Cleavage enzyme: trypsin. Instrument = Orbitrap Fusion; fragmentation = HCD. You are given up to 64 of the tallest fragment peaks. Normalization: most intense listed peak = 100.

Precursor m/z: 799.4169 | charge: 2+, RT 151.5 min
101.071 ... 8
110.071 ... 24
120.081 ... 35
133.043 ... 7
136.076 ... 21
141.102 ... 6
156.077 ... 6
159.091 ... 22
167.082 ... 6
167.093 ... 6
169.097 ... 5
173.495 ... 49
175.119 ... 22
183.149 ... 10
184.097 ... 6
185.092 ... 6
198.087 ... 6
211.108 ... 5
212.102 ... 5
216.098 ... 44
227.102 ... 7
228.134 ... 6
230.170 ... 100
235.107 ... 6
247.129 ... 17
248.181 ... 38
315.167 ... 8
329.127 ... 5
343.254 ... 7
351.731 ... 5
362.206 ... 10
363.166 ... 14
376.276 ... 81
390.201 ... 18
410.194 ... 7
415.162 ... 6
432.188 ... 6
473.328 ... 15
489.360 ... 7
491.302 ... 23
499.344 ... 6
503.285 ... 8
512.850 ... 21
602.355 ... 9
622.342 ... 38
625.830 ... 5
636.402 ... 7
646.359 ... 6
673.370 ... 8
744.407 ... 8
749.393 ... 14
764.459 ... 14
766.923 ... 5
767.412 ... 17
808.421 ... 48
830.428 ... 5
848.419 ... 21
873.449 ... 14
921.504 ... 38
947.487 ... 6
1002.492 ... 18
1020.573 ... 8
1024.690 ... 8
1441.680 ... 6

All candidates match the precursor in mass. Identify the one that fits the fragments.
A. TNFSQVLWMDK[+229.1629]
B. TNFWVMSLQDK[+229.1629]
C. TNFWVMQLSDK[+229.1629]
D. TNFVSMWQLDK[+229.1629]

Result: A, TNFSQVLWMDK[+229.1629].

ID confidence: 99%
Ions assigned: 376.28 y1 | 491.30 y2 | 622.34 y3 | 808.42 y4 | 921.50 y5 | 1020.57 y6 | 216.10 b2 | 363.17 b3 | 198.09 b2-H2O | 432.19 b4-H2O | 315.17 internal SQV | 101.07 immonium Q | 120.08 immonium F | 159.09 immonium W | 230.17 cleaved tag